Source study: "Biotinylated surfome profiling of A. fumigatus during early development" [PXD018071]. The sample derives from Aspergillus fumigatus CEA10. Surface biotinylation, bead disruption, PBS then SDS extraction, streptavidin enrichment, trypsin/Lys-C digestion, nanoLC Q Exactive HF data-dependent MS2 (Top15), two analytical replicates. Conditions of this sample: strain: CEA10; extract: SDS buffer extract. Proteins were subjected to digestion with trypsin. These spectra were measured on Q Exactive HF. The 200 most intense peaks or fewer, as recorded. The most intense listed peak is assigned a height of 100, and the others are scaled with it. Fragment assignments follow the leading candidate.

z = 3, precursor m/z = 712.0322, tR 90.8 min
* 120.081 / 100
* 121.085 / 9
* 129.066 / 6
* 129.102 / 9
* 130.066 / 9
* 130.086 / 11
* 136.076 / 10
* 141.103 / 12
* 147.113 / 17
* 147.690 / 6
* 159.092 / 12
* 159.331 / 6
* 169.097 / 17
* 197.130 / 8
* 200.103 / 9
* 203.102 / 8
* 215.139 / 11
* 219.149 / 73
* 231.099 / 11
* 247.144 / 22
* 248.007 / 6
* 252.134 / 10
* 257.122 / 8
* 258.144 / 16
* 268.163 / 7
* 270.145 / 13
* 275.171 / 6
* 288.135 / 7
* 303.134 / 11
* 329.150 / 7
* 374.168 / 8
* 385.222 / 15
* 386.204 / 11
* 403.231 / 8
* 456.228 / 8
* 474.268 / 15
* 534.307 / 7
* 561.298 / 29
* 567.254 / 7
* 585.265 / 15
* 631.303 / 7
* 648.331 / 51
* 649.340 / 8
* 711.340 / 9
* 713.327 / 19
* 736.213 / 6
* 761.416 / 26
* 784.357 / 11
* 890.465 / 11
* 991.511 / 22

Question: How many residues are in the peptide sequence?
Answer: Its length is 19 residues.

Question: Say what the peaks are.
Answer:
y1	147.113
y2	275.171
y3	403.231
y4	474.268
y5	561.298
y6	648.331
y7	761.416
y8	890.465
y9	991.511
b2	247.144
y1-H2O	129.102
y1-NH3	130.086
y2-NH3	258.144
y3-H2O	385.222
y3-NH3	386.204
y6-NH3	631.303
a2	219.149
int PA-CO	141.103
int PA	169.097
int VP	197.130
int QA	200.103
int TE-CO	203.102
int LT	215.139
int TE	231.099
int PAT-H2O	252.134
int QQ	257.122
int VPA	268.163
int PAT	270.145
int TW	288.135
int SSAQ	374.168
int PATW	456.228
int PATWE	585.265
int PATWEQ	713.327
imm. F	120.081
imm. W	159.092
imm. F isotope	121.085
y6 isotope	649.340

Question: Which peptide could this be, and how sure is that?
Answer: FVPATWEQALTEISSAQQK
How sure: 99%